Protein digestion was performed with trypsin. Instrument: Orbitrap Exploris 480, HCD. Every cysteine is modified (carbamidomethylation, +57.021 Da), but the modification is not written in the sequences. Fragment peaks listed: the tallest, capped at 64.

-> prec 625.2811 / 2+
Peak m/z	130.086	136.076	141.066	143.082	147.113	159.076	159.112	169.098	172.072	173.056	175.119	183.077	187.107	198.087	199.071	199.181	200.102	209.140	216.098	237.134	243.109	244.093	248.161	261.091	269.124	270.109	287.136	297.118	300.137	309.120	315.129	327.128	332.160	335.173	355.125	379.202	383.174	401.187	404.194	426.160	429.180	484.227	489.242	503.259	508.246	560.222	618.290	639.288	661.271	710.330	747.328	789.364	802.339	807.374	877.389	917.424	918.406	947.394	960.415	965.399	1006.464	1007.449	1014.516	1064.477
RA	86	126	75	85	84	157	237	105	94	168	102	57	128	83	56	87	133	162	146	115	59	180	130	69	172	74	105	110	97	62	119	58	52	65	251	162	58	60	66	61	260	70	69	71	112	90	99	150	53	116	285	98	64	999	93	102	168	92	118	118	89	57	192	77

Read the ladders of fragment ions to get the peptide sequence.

The precursor sits at m/z 625.2811 with charge 2+, so the neutral mass is 1248.548 Da.

The y ions, taken from the C-terminus, build up from water plus a proton (19.018):
y1 147.113: +128.095 = K
y2 248.161: +101.048 = T
y3 379.202: +131.041 = M
y4 508.246: +129.044 = E
y5 639.288: +131.042 = M
y6 710.330: +71.042 = A
y7 807.374: +97.044 = P
y9 1006.464: +199.090 = a gap that could be A + Q
Delta (MH+ - last y): 243.09 = a gap that could be D + Q, or E + N, or G + W

In the b series, reading runs from the N-terminus and begins at a proton (1.007):
b2 173.056: +172.049 = a gap that could be D + G
b3 244.093: +71.037 = A
b4 315.129: +71.036 = A

The complement of y 807.374 lies 128.06 from b 315.129: Q

What the steps support is <172.049>AAQPAMEMTK; they leave the rest open.

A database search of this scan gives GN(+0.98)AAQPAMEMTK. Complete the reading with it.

GN(+0.98) weighs 172.048, for the gap of 172.049.
Its calculated mass is 1248.548 Da, and the precursor gives 1248.548.

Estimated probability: 0.98
Assignments: 147.113 -> y1, 248.161 -> y2, 379.202 -> y3, 508.246 -> y4, 639.288 -> y5, 710.330 -> y6, 807.374 -> y7, 404.194 -> y7(2+), 1006.464 -> y9, 173.056 -> b2, 244.093 -> b3, 315.129 -> b4, 130.086 -> y1-NH3, 789.364 -> y7-H2O, 917.424 -> y8-H2O, 918.406 -> y8-NH3, 297.118 -> b4-H2O, 426.160 -> b5-NH3, 216.098 -> a3, 287.136 -> a4, 300.137 -> int PAM, 429.180 -> int PAME, 560.222 -> int PAMEM, 661.271 -> int PAMEMT